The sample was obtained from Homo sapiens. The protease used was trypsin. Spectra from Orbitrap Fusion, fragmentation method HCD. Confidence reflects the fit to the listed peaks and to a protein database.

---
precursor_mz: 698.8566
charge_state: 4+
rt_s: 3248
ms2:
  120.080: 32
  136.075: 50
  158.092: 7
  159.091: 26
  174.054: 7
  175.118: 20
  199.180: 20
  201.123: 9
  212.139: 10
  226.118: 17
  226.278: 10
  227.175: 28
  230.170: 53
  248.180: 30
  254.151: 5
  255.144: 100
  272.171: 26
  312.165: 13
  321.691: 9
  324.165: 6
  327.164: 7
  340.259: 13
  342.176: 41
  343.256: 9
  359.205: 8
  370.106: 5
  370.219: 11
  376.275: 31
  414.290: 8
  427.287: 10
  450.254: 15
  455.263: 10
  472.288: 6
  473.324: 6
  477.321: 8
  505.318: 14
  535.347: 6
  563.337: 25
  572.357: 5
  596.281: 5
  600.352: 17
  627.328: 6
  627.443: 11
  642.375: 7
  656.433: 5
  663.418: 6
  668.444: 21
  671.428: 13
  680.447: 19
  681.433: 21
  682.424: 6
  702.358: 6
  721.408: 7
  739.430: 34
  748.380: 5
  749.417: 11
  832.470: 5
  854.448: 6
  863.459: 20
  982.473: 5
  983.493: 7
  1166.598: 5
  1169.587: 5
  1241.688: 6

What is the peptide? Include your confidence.
(tmt)-GYIWNYGTLPQTWEDPHEK(tmt) (99%)

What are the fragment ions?
136.075 Y immonium
159.091 W immonium
230.170 tag ion
321.691 y3^2
327.164 internal PQT
370.219 y4^2
376.275 y1
450.254 b2
505.318 y2
535.347 a3
563.337 b3
642.375 y3
721.408 y4-H2O
739.430 y4
748.380 y10^2
749.417 b4
854.448 y5
863.459 b5
983.493 y6
1169.587 y7

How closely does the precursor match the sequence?
Against the calculated m/z of 698.8576, the error is -1.4 ppm.

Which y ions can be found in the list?
y1, y2, y3, y4, y5, y6, y7 and y10.

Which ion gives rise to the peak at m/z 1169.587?
Peak m/z 1169.587 -> y7: the last 7 residues (WEDPHEK), charge 1+.